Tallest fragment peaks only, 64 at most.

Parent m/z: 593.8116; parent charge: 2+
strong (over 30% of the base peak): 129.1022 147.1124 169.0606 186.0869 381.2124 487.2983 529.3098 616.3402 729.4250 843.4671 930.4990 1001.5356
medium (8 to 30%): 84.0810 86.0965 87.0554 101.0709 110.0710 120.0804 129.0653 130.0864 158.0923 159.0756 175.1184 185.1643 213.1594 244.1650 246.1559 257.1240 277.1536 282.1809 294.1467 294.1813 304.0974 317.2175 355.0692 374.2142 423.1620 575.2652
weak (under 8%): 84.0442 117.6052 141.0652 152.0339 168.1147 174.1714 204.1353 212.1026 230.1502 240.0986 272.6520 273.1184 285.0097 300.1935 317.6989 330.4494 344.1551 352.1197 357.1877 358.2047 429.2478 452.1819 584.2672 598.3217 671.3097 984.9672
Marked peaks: 616.34 -> y5; 186.09 -> b2; 1001.54 -> y9; 930.50 -> y8; 169.06 -> b2-NH3; 487.30 -> y4; 729.43 -> y6; 843.47 -> y7; 86.10 -> Imm-L/I; 257.12 -> b3; 374.21 -> y3; 175.12 -> y1; 246.16 -> y2; 87.06 -> Imm-N; 159.08 -> int AS; 158.09 -> a2; 101.07 -> Imm-Q; 344.16 -> b4; 141.07 -> int AS-H2O; 357.19 -> y3-NH3; 240.10 -> b3-NH3; 84.04 -> Imm-E-H2O; 273.12 -> int ASN
Possible identities:
1. GQASNIEIQAR - 0.99
Molecular formula: C48H83N17O18
Theoretical neutral mass: 1185.6102 Da
Cleavages seen: 9 of 10
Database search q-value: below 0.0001
Source protein: ATP-dependent Clp protease proteolytic subunit (clpP, A0ABY0U1T3)
Residues: 122-132
Precursor neutral mass: 1185.609 Da

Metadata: The sample material stems from Maribacter sp. MAR_2009_72. Sample details: strain: MAR_2009_72 (DSM 29384); material: cells; medium: HaHa_100V with 0.3 g/L casamino acids; treatment: galactose; dose: 2 g/L; time: harvest at OD600 0.25. Proteins were digested with trypsin. Instrument: Q Exactive HF; fragmentation: HCD.